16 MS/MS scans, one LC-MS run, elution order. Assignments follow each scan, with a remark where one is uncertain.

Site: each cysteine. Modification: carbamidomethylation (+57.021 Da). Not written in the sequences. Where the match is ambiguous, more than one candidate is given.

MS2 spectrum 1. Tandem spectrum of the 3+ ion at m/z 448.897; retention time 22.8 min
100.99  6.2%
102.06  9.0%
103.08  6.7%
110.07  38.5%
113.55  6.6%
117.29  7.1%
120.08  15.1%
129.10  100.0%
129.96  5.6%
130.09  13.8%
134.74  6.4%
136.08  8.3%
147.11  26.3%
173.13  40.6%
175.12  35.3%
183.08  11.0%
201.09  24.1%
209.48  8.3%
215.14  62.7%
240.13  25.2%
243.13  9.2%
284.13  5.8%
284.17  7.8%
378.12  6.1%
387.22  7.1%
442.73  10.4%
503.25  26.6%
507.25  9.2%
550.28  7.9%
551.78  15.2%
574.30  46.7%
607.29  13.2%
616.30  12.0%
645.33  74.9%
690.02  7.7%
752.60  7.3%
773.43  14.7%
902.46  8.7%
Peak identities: 175.12: y1, 503.25: y4, 574.30: y5, 645.33: y6, 773.43: y7, 387.22: y7^2, 902.46: y8, 551.78: y10^2, 616.30: y11^2, 243.13: b2, 442.73: y8-H2O^2, 507.25: y9-H2O^2, 607.29: y11-H2O^2, 215.14: a2, 183.08: internal-EA-H2O, 201.09: internal-EA, 102.06: immonium E
Best match: IEAEEKAAAQER
Assignment confidence: high, 99%
Alternative assignments: none
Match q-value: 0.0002 | Organism: Homo sapiens

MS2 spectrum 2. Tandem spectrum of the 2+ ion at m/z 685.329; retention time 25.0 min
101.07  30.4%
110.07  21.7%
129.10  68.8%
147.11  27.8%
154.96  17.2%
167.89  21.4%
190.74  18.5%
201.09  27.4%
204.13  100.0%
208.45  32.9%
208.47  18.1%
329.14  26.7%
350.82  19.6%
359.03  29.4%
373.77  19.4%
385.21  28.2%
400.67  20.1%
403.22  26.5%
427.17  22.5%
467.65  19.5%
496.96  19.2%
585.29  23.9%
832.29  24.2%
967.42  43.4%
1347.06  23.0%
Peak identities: 147.11: y1, 204.13: y2, 585.29: y10^2, 201.09: b2, 329.14: b3, 967.42: b8, 129.10: y1-H2O, 101.07: immonium Q
Best match: AEQFYRGDAQGK
Assignment confidence: fairly high, 90%
Alternative assignments: none
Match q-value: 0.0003 | Organism: Homo sapiens

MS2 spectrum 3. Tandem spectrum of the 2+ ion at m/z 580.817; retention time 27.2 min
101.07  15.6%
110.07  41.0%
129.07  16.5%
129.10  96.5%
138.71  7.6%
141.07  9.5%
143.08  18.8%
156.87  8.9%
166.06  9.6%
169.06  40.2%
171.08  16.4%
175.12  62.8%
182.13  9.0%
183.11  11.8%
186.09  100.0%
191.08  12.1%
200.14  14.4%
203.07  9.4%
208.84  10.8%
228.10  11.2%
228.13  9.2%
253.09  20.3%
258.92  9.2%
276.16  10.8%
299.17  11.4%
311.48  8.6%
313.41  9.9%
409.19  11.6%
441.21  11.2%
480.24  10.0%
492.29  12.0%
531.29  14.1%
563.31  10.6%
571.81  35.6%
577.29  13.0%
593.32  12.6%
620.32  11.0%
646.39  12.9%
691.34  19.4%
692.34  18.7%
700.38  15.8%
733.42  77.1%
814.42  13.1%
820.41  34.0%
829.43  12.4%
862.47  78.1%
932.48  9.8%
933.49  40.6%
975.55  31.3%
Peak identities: 276.16: y2, 646.39: y5, 733.42: y6, 975.55: y8, 186.09: b2, 299.17: b3, 129.10: y1-H2O, 169.06: b2-NH3, 571.81: p-H2O^2, 101.07: immonium Q
Best match: GQLESTLREK
Assignment confidence: high, 99%
Alternative assignments: none
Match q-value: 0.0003 | Organism: Homo sapiens

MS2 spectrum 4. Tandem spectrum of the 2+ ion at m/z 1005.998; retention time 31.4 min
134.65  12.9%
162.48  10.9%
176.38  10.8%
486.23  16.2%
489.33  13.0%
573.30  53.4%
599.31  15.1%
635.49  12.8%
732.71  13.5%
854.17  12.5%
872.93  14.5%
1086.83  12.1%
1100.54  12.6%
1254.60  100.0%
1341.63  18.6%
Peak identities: 573.30: y7, 1100.54: y14, 1254.60: y16, 1341.63: y17, 486.23: b7, 599.31: b8
Best match: AASGGAALASPGPGTGSGAPAGSGGK
Assignment confidence: low, 60%
Alternative assignments: anything else (low, 40%)

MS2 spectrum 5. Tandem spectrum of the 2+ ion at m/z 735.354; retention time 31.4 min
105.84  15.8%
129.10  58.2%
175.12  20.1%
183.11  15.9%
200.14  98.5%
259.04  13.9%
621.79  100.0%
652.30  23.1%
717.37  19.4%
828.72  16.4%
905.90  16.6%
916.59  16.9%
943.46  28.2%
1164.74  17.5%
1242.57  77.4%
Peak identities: 175.12: y1, 652.30: y5, 943.46: y7, 1242.57: y10, 621.79: y10^2, 200.14: a2
Best match: NLPSDYKYAQDR
Assignment confidence: fairly high, 90%
Alternative assignments: none
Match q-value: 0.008 | Organism: Homo sapiens

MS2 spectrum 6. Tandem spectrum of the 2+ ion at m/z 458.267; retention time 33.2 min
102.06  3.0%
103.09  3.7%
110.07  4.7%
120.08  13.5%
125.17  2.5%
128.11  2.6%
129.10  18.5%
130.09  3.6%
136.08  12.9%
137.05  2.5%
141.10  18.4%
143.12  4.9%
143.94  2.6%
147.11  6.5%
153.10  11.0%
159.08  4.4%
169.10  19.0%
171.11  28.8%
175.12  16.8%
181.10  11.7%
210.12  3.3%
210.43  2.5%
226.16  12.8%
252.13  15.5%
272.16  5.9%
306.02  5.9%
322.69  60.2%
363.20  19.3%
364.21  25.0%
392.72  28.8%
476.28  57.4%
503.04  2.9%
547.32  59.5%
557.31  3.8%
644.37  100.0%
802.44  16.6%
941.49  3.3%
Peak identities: 175.12: y1, 363.20: y3, 476.28: y4, 547.32: y5, 644.37: y6, 322.69: y6^2, 802.44: y8, 171.11: b2, 272.16: b3, 364.21: y7-H2O^2, 392.72: y8-H2O^2, 153.10: b2-H2O, 143.12: a2, 141.10: internal-PA-CO, 159.08: internal-GT, 169.10: internal-PA
Best match: LGTPALTSR
Assignment confidence: high, 99%
Alternative assignments: none
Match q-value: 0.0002 | Organism: Homo sapiens

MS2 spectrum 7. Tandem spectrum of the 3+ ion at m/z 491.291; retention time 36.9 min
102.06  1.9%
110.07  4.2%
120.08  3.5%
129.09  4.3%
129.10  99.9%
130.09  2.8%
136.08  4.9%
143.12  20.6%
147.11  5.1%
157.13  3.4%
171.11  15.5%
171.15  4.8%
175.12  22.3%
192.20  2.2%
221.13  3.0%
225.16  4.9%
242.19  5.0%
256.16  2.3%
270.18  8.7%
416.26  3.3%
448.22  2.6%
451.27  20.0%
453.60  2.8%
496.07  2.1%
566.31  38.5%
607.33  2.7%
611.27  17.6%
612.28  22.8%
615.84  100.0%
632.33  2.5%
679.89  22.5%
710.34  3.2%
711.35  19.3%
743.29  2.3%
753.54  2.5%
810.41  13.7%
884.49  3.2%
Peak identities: 175.12: y1, 416.26: y3, 632.33: y5, 451.27: y7^2, 566.31: y9^2, 615.84: y10^2, 679.89: y11^2, 453.60: y11^3, 242.19: b2, 884.49: y7-NH3, 607.33: y10-NH3^2, 225.16: b2-NH3, 102.06: immonium E
Best match: LKVTELRSELQR
Assignment confidence: high, 99%
Alternative assignments: none
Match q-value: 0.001 | Organism: Homo sapiens

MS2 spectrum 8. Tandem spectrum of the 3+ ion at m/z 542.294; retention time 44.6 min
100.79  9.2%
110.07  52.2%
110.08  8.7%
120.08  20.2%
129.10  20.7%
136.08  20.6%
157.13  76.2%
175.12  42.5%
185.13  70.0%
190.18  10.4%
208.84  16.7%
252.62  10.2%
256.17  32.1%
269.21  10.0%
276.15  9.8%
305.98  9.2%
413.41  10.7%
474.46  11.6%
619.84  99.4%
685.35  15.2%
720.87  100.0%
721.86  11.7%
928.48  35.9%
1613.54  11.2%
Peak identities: 175.12: y1, 928.48: y8, 619.84: y11^2, 685.35: y12^2, 720.87: y13^2, 185.13: b2, 256.17: b3, 157.13: a2, 120.08: immonium F
Best match: ALAMPGRPESPPVFR
Assignment confidence: fairly high, 90%
Alternative assignments: none
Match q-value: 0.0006 | Organism: Homo sapiens

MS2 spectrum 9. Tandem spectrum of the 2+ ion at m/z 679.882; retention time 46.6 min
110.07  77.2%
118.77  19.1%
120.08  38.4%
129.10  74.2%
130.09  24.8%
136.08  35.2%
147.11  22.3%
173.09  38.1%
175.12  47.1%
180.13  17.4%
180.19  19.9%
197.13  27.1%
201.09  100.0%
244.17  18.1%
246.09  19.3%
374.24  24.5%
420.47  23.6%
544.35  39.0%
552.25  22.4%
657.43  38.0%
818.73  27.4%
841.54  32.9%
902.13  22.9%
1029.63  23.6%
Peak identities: 147.11: y1, 374.24: y3, 544.35: y5, 657.43: y6, 1029.63: y10, 201.09: b2, 129.10: y1-H2O, 130.09: y1-NH3, 173.09: a2
Best match: AEESTAIIAVVQK
Assignment confidence: high, 99%
Alternative assignments: none
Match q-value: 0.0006 | Organism: Homo sapiens

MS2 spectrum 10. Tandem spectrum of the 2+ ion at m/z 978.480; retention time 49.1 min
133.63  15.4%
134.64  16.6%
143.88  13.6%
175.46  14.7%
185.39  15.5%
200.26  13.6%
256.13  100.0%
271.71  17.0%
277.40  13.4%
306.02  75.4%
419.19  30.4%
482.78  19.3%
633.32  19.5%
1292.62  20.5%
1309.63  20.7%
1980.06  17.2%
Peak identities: 633.32: y6, 1309.63: y12, 256.13: b3, 419.19: b4, 1292.62: y12-NH3
Best match: [Acetyl]-AAAYLDPNLNHTPNSSTK
Assignment confidence: low, 60%
Alternative assignments: anything else (low, 40%)

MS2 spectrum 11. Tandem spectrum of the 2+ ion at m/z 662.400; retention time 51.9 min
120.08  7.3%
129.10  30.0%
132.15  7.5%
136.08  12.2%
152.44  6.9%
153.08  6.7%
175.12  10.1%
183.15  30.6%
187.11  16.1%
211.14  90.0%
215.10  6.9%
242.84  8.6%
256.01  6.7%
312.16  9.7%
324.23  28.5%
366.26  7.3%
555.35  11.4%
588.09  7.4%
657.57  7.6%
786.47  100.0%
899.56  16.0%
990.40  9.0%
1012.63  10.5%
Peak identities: 786.47: y7, 899.56: y8, 1012.63: y9, 555.35: y10^2, 215.10: b2, 312.16: b3, 129.10: y1-H2O, 187.11: a2, 324.23: internal-PLL
Best match: DVPLLPSDVKLK
Assignment confidence: fairly high, 90%
Alternative assignments: none
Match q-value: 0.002 | Organism: Homo sapiens

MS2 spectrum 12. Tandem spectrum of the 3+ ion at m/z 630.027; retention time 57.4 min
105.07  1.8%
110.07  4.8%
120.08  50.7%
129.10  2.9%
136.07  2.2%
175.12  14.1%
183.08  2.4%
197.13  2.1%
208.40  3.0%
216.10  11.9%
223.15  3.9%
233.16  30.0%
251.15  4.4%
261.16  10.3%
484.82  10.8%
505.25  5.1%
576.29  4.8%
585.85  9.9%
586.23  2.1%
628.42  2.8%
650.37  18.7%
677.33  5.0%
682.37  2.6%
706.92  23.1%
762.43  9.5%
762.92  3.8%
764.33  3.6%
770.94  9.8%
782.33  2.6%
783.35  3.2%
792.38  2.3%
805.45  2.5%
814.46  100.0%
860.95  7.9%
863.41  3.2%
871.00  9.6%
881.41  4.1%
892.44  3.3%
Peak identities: 175.12: y1, 628.42: y5, 484.82: y8^2, 585.85: y10^2, 650.37: y11^2, 706.92: y12^2, 770.94: y13^2, 814.46: y14^2, 871.00: y15^2, 261.16: b2, 762.43: y13-NH3^2, 805.45: y14-H2O^2, 233.16: a2, 216.10: internal-SQ, 120.08: immonium F
Best match: FLSQIESDRLALLQVR
Assignment confidence: high, 99%
Alternative assignments: none
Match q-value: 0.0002

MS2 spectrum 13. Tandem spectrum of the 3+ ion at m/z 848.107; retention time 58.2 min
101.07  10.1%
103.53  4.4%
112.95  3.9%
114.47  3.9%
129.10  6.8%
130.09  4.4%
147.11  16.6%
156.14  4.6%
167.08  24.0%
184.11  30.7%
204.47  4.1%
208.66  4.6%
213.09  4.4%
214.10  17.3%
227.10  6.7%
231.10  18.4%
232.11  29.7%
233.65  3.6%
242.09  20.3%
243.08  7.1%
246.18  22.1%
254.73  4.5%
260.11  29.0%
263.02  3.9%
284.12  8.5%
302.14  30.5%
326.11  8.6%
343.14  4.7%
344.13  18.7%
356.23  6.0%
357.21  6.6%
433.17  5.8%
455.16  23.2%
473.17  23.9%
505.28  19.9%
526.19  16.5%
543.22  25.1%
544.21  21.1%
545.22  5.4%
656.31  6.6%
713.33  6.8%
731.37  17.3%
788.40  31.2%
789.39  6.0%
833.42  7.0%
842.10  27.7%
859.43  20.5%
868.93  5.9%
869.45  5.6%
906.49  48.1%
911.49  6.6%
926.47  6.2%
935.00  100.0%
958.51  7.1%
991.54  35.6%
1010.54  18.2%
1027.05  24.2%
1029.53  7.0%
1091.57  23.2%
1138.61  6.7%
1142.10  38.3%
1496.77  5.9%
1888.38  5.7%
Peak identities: 147.11: y1, 246.18: y2, 505.28: y4, 731.37: y6, 788.40: y7, 859.43: y8, 958.51: y9, 1029.53: y10, 935.00: y18^2, 991.54: y19^2, 1027.05: y20^2, 1091.57: y21^2, 1142.10: y22^2, 260.11: b2, 906.49: b18^2, 129.10: y1-H2O, 130.09: y1-NH3, 356.23: y3-H2O, 357.21: y3-NH3, 926.47: y18-NH3^2, 242.09: b2-H2O, 243.08: b2-NH3, 343.14: b3-H2O, 344.13: b3-NH3, 473.17: b4-NH3, 543.22: b5-H2O, 544.21: b5-NH3, 656.31: b6-H2O, 713.33: b7-H2O, 833.42: b16-H2O^2, 869.45: b17-NH3^2, 101.07: a1, 232.11: a2, 842.10: p-H2O^3, 213.09: internal-TE-H2O, 227.10: internal-PE, 231.10: internal-TE, 284.12: internal-GPE, 302.14: internal-TEA, 433.17: internal-MTEA
Best match: QMTEAIGPSTIRDLAVAGPEMQVK
Assignment confidence: high, 99%
Alternative assignments: none
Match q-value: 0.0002 | Organism: Homo sapiens

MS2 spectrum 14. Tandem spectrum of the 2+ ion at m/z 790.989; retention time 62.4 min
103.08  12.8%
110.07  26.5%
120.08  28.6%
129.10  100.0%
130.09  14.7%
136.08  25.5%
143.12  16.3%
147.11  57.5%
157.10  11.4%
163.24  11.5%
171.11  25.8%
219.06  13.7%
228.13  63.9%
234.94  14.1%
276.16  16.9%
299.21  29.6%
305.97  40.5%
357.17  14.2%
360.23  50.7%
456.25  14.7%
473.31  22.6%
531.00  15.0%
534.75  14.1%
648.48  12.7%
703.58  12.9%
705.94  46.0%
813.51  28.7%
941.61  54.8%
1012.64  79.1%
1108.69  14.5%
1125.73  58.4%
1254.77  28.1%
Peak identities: 147.11: y1, 360.23: y4, 473.31: y5, 813.51: y8, 941.61: y9, 1012.64: y10, 1125.73: y11, 1254.77: y12, 705.94: y14^2, 171.11: b2, 228.13: b3, 456.25: b5, 1108.69: b11, 129.10: y1-H2O, 130.09: y1-NH3, 143.12: a2, 157.10: internal-GV
Best match: GLGVEIAKNIILGGVK
Assignment confidence: high, 99%
Alternative assignments: none
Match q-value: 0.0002 | Organism: Homo sapiens

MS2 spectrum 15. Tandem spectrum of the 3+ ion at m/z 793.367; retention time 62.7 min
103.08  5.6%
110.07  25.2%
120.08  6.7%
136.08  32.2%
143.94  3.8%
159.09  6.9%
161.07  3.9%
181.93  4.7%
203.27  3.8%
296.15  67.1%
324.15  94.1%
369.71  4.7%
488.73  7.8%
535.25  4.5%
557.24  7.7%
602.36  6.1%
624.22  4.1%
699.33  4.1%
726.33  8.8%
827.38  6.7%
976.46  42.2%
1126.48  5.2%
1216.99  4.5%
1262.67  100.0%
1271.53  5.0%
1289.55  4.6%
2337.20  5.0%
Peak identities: 535.25: y4, 976.46: y8, 488.73: y8^2, 726.33: b6, 827.38: b7, 1126.48: b10, 1289.55: b11, 1271.53: b11-H2O, 557.24: internal-PCLAD, 110.07: immonium H, 136.08: immonium Y
Best match: DLCTHVTPDSYIPCLADLCK
Assignment confidence: fairly high, 90%
Alternative assignments: none
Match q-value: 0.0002 | Organism: Homo sapiens

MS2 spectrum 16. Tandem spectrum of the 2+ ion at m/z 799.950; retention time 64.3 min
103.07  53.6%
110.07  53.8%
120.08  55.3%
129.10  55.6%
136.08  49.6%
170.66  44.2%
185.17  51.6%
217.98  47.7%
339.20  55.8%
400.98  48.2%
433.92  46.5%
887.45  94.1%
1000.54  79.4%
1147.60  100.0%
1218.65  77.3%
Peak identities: 887.45: y8, 1000.54: y9, 1147.60: y10, 1218.65: y11, 339.20: internal-GPLA, 120.08: immonium F
Best match: IGPLAFLTASPEQVR
Assignment confidence: fairly high, 90%
Alternative assignments: none
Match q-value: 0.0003 | Organism: Homo sapiens

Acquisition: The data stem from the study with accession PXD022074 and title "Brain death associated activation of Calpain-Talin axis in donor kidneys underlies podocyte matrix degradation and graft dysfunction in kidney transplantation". The biological material was derived from Homo sapiens. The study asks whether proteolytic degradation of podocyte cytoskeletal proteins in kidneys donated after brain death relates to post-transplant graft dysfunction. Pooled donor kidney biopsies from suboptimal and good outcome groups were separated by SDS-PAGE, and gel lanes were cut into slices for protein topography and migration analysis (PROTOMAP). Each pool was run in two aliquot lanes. Sample details: run type: fraction series; material: kidney cortex biopsy, pooled; fraction: gel slice 07. The peptides result from digestion with trypsin. Tandem mass spectra were obtained on Q Exactive HF.